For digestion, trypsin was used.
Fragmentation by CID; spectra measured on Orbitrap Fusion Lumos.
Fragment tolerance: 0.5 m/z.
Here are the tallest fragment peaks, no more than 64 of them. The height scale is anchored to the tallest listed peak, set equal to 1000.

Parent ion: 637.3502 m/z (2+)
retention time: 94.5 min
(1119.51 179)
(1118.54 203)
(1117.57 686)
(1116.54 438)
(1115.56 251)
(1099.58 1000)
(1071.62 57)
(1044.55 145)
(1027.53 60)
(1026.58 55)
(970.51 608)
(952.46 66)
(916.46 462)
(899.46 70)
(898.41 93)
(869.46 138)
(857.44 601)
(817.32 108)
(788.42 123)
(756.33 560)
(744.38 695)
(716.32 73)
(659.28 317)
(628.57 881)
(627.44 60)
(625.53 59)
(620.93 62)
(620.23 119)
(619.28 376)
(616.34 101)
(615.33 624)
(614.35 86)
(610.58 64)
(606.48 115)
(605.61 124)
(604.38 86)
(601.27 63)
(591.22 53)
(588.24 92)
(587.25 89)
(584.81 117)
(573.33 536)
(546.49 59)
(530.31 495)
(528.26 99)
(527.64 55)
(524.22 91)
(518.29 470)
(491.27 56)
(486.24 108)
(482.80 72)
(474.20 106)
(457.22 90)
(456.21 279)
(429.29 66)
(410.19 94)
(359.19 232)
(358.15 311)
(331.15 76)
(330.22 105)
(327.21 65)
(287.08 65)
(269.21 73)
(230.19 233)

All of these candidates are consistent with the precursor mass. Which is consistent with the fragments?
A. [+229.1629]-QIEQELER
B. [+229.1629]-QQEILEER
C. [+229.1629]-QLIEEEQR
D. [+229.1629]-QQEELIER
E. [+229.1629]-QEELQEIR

Answer D: [+229.1629]-QQEELIER. Matched b and y ions by option: 6 for A, 10 for B, 4 for C, 12 for D and 5 for E.

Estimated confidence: probable
Other possibilities: [+229.1629]-QQEELLER, outside chance
Ions assigned, taking the likeliest candidate: 1099.58 (b7) | 628.57 (p-H2O^2) | 744.38 (b4) | 615.33 (b3) | 970.51 (b6) | 857.44 (b5) | 530.31 (y4) | 916.46 (y7) | 659.28 (y5) | 358.15 (b1) | 788.42 (y6) | 486.24 (b2) | 330.22 (a1) | 616.34 (b3+i) | 898.41 (y7-H2O) | 587.25 (a3) | 716.32 (a4) | 952.46 (b6-H2O) | 287.08 (y2-NH3) | 1071.62 (a7)